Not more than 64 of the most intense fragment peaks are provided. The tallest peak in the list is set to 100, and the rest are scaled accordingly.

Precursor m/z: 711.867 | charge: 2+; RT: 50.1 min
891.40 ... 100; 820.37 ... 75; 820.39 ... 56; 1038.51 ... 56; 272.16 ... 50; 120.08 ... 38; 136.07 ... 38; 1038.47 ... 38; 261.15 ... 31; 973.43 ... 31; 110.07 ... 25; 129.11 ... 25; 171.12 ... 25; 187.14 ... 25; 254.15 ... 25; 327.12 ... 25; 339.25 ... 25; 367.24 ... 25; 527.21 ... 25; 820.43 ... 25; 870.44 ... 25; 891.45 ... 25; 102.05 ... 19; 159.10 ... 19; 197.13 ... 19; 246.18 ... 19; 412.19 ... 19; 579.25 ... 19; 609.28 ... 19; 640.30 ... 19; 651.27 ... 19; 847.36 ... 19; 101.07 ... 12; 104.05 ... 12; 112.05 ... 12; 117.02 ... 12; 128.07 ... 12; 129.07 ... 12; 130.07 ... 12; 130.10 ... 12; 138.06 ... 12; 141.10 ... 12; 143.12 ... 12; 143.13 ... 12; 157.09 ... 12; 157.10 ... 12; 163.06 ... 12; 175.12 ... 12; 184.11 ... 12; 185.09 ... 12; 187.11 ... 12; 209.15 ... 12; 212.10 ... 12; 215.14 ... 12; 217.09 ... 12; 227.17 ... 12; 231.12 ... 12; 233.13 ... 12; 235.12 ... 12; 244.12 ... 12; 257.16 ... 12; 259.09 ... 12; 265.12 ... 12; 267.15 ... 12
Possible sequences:
#1 GLTLFAPNDEAFK [90%]
Mods: none; Elemental formula: C66H99N15O20; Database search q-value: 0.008; Observed mass: 1421.719 Da; Order not fixed by the main ion series: G1-L2, L4-F5, P7-N8, D9-K13
Fragment annotation:
ion	m/z
imm E	102.05
imm F	120.08
a_2	143.12
b_2	171.12
b_3-H2O	254.15
b_3	272.16
b_4-H2O	367.24
y_5	609.28
y_7	820.39
y_8	891.40

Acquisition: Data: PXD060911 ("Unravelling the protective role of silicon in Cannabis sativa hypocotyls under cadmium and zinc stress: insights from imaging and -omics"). The biological source of the sample is Cannabis sativa. Conditions of this sample: material: hypocotyl; treatment: cadmium + silicon. Protease used: trypsin. MS/MS on TripleTOF 6600, fragmentation by CID.